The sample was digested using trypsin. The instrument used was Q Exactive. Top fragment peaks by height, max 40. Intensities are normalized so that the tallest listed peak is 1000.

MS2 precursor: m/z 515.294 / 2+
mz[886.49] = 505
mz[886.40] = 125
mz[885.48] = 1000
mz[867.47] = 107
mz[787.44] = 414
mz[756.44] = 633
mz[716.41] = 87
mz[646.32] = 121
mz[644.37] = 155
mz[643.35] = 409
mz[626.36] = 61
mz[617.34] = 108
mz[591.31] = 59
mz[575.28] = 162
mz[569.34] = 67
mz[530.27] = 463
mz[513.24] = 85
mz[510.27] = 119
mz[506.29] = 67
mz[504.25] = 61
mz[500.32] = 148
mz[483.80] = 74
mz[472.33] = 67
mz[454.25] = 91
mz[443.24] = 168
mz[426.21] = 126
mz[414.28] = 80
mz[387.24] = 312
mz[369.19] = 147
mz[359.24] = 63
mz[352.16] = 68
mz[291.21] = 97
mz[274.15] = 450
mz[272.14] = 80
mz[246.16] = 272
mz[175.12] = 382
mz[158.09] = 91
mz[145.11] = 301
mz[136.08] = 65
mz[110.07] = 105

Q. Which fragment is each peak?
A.
m/z 145.11: cleaved tag
m/z 158.09: y1-NH3
m/z 175.12: y1
m/z 246.16: a1
m/z 272.14: y2-NH3
m/z 274.15: b1
m/z 359.24: a2
m/z 369.19: y3-NH3
m/z 387.24: b2
m/z 426.21: y4-NH3
m/z 443.24: y4
m/z 472.33: a3
m/z 500.32: b3
m/z 506.29: prec-H2O 2+
m/z 513.24: y5-NH3
m/z 530.27: y5
m/z 569.34: b4-H2O
m/z 626.36: b5-H2O
m/z 643.35: y6
m/z 644.37: b5
m/z 756.44: y7

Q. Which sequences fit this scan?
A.
1. (itraq4)-ELLSGPNR [99%]

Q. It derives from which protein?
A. Phosphoglucomutase-1 (Pgm1, Q9D0F9), residues 210 to 217.

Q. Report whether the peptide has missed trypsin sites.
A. Zero.

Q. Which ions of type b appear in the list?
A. b1, b2, b3 and b5.

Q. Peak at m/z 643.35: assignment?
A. Peak m/z 643.35 -> y6: the last 6 residues (LSGPNR), charge 1+.